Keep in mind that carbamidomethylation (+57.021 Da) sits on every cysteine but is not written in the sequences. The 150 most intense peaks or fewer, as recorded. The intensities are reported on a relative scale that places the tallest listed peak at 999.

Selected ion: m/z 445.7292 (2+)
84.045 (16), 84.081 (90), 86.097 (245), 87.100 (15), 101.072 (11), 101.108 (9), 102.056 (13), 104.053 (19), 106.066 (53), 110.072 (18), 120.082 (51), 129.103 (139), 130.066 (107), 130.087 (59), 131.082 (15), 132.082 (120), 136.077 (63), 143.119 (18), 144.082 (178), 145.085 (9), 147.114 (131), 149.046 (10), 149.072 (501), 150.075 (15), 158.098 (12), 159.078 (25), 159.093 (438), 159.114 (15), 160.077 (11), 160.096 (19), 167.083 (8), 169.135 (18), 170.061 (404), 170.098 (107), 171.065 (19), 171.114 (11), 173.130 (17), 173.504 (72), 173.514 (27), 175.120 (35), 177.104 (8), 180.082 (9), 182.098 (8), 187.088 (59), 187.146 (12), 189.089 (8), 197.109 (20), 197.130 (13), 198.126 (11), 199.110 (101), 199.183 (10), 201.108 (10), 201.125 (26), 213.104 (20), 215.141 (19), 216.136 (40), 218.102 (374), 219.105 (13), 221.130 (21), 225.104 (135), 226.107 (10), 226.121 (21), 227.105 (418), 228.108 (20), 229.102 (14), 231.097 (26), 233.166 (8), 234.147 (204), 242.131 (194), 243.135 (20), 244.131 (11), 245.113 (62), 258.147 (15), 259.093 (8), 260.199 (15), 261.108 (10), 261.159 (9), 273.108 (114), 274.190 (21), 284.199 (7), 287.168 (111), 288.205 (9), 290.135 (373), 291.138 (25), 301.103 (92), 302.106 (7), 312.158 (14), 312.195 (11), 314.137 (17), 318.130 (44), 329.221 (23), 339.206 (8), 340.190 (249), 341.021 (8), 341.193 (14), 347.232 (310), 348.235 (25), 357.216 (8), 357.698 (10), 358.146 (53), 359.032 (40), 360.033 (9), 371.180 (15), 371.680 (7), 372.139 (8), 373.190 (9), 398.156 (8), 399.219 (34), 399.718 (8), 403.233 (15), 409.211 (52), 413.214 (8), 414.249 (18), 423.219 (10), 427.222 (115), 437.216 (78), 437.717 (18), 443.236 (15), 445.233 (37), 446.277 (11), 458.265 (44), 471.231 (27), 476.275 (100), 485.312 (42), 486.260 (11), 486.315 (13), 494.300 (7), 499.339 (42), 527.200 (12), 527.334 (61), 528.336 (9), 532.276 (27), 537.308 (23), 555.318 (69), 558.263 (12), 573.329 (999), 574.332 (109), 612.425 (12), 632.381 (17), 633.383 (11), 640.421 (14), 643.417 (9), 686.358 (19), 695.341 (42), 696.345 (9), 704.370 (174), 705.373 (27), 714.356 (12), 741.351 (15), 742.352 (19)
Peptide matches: {"WMPELSK": "near certain"}
Modifications: none; Formula: C41H63N9O11S; Matched intensity: 55%; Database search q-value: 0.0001; Protein match: External NADH-ubiquinone oxidoreductase 1, mitochondrial (NDE1, P40215); Measured neutral mass: 889.444 Da; Residues whose order the peaks leave open: none
Identified fragments: 147.114: y1; 234.147: y2; 347.232: y3; 476.275: y4; 573.329: y5; 287.168: y5++; 704.370: y6; 318.130: b2; 129.103: y1-H2O; 130.087: y1-NH3; 216.136: y2-H2O; 329.221: y3-H2O; 458.265: y4-H2O; 555.318: y5-H2O; 686.358: y6-H2O; 290.135: a2; 437.216: precursor-NH3++; 173.130: LS-CO internal; 199.110: PE-CO internal; 201.108: MP-CO internal; 201.125: LS internal; 215.141: EL-CO internal; 227.105: PE internal; 229.102: MP internal; 243.135: EL internal; 340.190: PEL internal; 358.146: MPE internal; 427.222: PELS internal; 471.231: MPEL internal; 84.045: imm(E-H2O); 84.081: imm(K-NH3); 86.097: imm(L/I); 101.108: imm(K); 102.056: imm(E); 104.053: imm(M); 159.093: imm(W); 87.100: imm(L/I) M+1; 160.096: imm(W) M+1; 228.108: PE internal M+1; 291.138: a2 M+1; 341.193: PEL internal M+1; 348.235: y3 M+1; 437.717: precursor-NH3++ M+1; 574.332: y5 M+1; 705.373: y6 M+1

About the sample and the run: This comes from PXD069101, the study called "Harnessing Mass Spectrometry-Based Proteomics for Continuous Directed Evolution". The sample was taken from Saccharomyces cerevisiae. Enzyme used for proteolysis: trypsin. Peptides were fragmented with HCD.